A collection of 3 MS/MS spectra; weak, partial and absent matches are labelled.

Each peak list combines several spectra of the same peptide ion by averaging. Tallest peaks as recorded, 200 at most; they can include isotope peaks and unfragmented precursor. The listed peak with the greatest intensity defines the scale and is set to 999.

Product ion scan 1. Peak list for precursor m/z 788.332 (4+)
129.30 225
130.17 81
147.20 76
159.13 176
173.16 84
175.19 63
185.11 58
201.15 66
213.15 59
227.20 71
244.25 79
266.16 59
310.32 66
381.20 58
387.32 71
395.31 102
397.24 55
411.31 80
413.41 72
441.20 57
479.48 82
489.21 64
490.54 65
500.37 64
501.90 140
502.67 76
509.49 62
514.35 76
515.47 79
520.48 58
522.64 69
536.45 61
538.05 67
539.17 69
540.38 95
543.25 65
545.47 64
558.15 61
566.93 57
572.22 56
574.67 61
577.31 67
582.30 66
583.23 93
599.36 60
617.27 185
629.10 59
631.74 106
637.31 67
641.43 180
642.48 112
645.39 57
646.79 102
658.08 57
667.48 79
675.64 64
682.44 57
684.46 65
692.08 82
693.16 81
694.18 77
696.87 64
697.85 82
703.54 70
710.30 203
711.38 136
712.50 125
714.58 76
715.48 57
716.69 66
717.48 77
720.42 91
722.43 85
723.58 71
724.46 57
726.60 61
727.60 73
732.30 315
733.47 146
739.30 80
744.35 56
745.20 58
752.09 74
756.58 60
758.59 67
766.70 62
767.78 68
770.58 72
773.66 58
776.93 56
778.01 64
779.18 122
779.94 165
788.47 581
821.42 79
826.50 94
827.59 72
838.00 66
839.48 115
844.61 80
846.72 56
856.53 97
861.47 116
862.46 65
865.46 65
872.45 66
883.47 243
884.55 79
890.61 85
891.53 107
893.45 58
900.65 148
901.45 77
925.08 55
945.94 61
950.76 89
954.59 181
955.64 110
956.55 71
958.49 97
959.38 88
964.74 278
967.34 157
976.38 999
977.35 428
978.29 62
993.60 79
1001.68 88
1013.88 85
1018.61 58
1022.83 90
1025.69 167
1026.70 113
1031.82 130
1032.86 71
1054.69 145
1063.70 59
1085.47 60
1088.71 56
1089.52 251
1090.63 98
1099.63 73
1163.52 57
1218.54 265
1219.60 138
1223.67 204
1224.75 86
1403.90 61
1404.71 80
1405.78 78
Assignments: 147.20: y1 | 159.13: immonium W | 244.25: a2 | 310.32: y2 | 387.32: b3 | 411.31: y3 | 540.38: y4 | 583.23: y16+++ | 617.27: b5 | 641.43: y5 | 732.30: b6 | 733.47: b6 13C | 826.50: y7 | 861.47: b7 | 862.46: b7 13C | 883.47: y8 | 884.55: y8 13C | 891.53: b14-H2O++ | 900.65: b14++ | 954.59: y9 | 955.64: y9 13C | 964.74: b15++ | 967.34: y17++ | 976.38: b8 | 977.35: b8 13C | 1025.69: y10 | 1026.70: y10 13C | 1031.82: y18++ | 1054.69: b17-H2O++ | 1089.52: b9 | 1090.63: b9 13C | 1218.54: b10 | 1219.60: b10 13C | 1223.67: y12 | 1224.75: y12 13C
Putative peptide: RDDDDDEDIEWEEHQPTAAGNATETYK [99%]

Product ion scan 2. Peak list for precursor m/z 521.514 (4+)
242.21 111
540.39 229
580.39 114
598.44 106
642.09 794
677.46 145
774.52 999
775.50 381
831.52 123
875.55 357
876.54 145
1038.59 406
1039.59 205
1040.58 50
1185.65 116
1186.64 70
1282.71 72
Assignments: 242.21: b3 | 540.39: y4 | 598.44: b7-H2O | 642.09: y10++ | 677.46: y5 | 774.52: y6 | 775.50: y6 13C | 875.55: y7 | 876.54: y7 13C | 1038.59: y8 | 1039.59: y8 13C | 1185.65: y9 | 1186.64: y9 13C | 1282.71: y10
Putative peptide: LGAATTTANPFYTPHEVHR [90%]

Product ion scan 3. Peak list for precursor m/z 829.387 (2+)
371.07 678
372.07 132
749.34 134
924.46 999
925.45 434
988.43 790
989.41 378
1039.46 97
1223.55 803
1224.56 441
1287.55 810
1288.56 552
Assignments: 371.07: b4 | 372.07: b4 13C | 749.34: y7 | 988.43: y10 | 989.41: y10 13C | 1287.55: y13 | 1288.56: y13 13C
Putative peptide: MPAAPSDPAAAAAM[+15.9949]VDR [60%]

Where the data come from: Origin (species): Zea mays. Fragmentation | HCD. Fragment masses are of low resolution, good to about 0.5 m/z.